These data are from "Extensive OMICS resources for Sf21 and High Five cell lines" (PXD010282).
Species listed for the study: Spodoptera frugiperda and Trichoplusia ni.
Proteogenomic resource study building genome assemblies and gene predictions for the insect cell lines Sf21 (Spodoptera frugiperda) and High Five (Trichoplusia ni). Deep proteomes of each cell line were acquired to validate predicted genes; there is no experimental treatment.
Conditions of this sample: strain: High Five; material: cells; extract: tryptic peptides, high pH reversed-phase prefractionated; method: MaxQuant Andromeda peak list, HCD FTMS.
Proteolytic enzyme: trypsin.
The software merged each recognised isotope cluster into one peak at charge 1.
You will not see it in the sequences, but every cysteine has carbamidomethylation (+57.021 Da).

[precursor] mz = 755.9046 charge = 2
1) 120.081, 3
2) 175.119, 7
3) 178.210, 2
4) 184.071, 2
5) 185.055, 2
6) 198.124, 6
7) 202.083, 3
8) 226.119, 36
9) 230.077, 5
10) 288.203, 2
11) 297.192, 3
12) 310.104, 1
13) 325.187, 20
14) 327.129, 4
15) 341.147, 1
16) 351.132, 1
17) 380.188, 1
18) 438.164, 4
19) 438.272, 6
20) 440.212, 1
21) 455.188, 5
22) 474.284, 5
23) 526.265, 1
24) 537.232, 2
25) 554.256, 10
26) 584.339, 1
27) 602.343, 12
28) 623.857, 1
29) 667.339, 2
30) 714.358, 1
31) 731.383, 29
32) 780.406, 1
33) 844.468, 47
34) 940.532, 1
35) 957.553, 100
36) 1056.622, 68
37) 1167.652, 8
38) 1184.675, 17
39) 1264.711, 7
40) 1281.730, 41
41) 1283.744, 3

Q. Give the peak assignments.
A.
ion	m/z
y1	175.12
PQ-CO internal	198.12
a2	202.08
PQ internal	226.12
b2	230.08
y2	288.20
b3-NH3	310.10
PQV internal	325.19
b3	327.13
DPQ internal	341.15
b4-NH3	438.16
PQVL internal	438.27
DPQV internal	440.21
b4	455.19
y3	474.28
a5	526.27
b5-NH3	537.23
b5	554.26
y4	602.34
b6	667.34
y5-NH3	714.36
y5	731.38
y6	844.47
y7-NH3	940.53
y7	957.55
y8	1056.62
y9-NH3	1167.65
y9	1184.68
y10-NH3	1264.71
y10	1281.73

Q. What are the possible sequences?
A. NDPQVLIEQWIR - very strong, 99%

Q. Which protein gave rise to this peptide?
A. Arf-GAP with dual PH domain-containing protein 1 isoform X1 (LOC118272474, A0A9R0ELZ1, Spodoptera frugiperda), residues 100 to 111 (not unique: other genes encoding it, 2).

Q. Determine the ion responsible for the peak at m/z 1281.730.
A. The identity of the m/z 1281.730 peak is y10: the last 10 residues (PQVLIEQWIR), charge 1+.

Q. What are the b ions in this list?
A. b2, b3, b4, b5 and b6.

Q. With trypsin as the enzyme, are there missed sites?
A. None present.